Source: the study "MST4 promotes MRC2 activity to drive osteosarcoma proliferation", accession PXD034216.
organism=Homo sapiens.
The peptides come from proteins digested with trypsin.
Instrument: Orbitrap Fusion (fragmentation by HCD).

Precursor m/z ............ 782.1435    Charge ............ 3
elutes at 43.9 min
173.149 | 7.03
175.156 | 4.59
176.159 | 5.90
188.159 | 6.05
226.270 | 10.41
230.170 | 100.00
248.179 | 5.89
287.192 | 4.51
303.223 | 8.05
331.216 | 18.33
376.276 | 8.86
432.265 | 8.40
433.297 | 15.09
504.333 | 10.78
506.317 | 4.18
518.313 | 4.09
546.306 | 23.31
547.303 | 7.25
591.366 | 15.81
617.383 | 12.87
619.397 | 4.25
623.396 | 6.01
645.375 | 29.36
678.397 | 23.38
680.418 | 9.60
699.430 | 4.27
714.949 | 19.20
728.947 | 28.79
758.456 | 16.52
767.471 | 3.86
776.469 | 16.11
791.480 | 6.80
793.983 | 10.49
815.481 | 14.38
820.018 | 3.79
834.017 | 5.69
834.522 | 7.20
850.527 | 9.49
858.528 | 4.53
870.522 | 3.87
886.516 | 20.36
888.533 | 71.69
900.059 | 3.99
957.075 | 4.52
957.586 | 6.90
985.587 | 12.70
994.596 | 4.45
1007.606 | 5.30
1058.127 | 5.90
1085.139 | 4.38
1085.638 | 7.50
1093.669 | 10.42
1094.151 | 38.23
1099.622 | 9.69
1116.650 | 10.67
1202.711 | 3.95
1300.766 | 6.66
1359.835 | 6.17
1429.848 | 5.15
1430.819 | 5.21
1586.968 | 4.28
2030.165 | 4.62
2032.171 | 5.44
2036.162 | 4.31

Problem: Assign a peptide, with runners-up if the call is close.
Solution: (tmt)-TTNVLGAVNK(tmt)PLSSAGK(tmt)
Confidence: firm, 99%
Other candidates: none

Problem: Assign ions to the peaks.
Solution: 230.170 = intact tag, 888.533 = y7, 645.375 = b4, 728.947 = b10++, 678.397 = y5, 546.306 = b3, 886.516 = b7, 331.216 = b1, 758.456 = b5, 776.469 = precursor-NH3+++, 591.366 = y4, 433.297 = y2, 815.481 = b6, 617.383 = a4, 985.587 = b8, 504.333 = y3, 793.983 = y12++, 1099.622 = b9, 680.418 = y9++, 850.527 = y13++, 376.276 = y1, 432.265 = b2, 303.223 = a1, 834.522 = b12++ 13C, 957.586 = a8, 791.480 = y6, 1359.835 = y9, 623.396 = y8++, 834.017 = b12++, 1007.606 = y16++, 858.528 = a7, 957.075 = y15++, 1586.968 = y12, 518.313 = a3, 900.059 = y14++, 870.522 = y7-H2O